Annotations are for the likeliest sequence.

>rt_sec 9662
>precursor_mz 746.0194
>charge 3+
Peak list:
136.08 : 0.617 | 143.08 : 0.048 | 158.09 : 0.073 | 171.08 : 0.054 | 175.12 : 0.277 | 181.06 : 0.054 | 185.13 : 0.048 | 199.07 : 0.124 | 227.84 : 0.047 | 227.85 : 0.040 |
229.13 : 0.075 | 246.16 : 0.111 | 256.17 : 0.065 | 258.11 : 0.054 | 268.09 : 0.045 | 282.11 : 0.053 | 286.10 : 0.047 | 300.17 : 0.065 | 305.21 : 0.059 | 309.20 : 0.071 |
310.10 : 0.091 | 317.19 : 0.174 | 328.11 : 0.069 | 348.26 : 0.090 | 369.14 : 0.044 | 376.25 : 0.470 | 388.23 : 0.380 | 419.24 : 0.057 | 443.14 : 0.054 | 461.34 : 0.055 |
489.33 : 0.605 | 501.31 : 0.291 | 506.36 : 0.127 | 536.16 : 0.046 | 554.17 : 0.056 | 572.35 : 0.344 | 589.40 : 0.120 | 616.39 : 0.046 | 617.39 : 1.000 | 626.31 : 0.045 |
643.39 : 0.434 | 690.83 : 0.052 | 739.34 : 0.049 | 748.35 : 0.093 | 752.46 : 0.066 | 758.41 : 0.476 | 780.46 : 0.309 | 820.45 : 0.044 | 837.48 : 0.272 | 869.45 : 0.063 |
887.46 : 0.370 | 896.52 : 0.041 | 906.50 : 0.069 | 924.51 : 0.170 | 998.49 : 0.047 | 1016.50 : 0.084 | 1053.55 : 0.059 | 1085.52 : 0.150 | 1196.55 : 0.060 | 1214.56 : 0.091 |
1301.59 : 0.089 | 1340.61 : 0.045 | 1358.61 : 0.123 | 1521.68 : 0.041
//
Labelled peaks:
  175.12 y1
  246.16 y2
  317.19 y3
  388.23 y4
  501.31 y5
  572.35 y6
  643.39 y7
  758.41 y8
  887.46 y9
  1016.50 y10
  376.25 b1
  489.33 b2
  617.39 b3
  780.46 b4
  837.48 b5
  924.51 b6
  1053.55 b7
  158.09 y1-NH3
  229.13 y2-NH3
  300.17 y3-NH3
  869.45 y9-H2O
  998.49 y10-H2O
  1085.52 y11-H3PO4
  1214.56 y12-H3PO4
  1301.59 y13-H3PO4
  1358.61 y14-H3PO4
  1521.68 y15-H3PO4
  820.45 b5-NH3
  906.50 b6-H2O
  348.26 a1
  461.34 a2
  589.40 a3
  752.46 a4
  896.52 a6
  143.08 internal AA
  185.13 internal AL
  256.17 internal AAL
  258.11 internal DAA
  136.08 imm Y
  305.21 intact tag
Best candidate: [TMTpro]-ALQYGSES[Phospho]EEDAALAAAR
Confidence: 0.99
Error: -0.8 ppm
Protein: Protein polybromo-1 (PBRM1, Q86U86)
Protein's organism: Homo sapiens
Precursor neutral mass: 2235.036 Da

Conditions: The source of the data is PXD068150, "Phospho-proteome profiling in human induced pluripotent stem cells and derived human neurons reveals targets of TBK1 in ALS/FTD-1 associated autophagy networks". Material from Homo sapiens was analysed. Sample conditions: method: TMTpro 18-plex, Orbitrap HCD MS2. The peptides result from digestion with trypsin. Fragmented by HCD.